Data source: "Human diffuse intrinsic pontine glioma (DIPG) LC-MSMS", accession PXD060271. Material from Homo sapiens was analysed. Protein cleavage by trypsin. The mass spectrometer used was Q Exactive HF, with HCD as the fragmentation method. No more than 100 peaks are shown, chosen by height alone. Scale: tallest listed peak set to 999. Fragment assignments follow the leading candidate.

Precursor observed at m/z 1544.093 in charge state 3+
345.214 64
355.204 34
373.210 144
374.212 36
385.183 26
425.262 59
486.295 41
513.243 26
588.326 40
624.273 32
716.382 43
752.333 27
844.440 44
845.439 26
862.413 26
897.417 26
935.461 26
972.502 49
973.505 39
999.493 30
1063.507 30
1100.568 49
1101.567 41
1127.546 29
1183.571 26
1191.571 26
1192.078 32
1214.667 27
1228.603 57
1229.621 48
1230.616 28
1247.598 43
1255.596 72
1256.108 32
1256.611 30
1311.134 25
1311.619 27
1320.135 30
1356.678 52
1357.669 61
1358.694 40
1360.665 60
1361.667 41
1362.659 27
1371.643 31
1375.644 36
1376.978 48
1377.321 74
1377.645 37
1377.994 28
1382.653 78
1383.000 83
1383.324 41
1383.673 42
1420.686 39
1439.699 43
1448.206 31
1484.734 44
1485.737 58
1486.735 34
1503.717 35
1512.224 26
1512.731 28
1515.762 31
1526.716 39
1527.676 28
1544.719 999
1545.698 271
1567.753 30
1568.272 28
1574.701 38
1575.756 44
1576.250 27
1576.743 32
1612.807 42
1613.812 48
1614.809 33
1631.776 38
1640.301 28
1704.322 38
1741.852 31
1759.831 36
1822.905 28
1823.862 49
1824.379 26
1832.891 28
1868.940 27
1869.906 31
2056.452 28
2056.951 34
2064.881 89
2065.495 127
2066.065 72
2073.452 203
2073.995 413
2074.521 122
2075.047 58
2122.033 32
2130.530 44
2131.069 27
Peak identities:
425.262 → y3
588.326 → y4
716.382 → y5
844.440 → y6
972.502 → y7
1100.568 → y8
1228.603 → y9
1356.678 → y10
1484.734 → y11
1612.807 → y12
1741.852 → y13
1869.906 → y14
935.461 → y14²⁺
999.493 → y15²⁺
1063.507 → y16²⁺
1127.546 → y17²⁺
1191.571 → y18²⁺
1255.596 → y19²⁺
1575.756 → y24²⁺
373.210 → b4
486.295 → b5
355.204 → b4-H2O
345.214 → a4
385.183 → internal QQQ
513.243 → internal QQQQ
374.212 → b4 13C
845.439 → y6 13C
973.505 → y7 13C
1101.567 → y8 13C
1192.078 → y18²⁺ 13C
1256.108 → y19²⁺ 13C
1256.611 → y19²⁺ 13C2
1485.737 → y11 13C
1486.735 → y11 13C2
1576.250 → y24²⁺ 13C
1576.743 → y24²⁺ 13C2
1613.812 → y12 13C
1614.809 → y12 13C2
Match: STAILPEQQQQQQQQQQQQQQQQQQ(+0.98)QQQQQQQQYHIR
Posterior probability: 40%
Next best: STAILPEQQQQQQQQQQQQQQQQQQQQQ(+0.98)QQQQQYHIR 20%; STAILPEQQQQQQQQQQQQQQQQQQQQ(+0.98)QQQQQQYHIR 15%; STAILPEQQQQQQQQQQQQQQQQQQQQQQ(+0.98)QQQQYHIR 10%
Precursor neutral mass: 4629.257 Da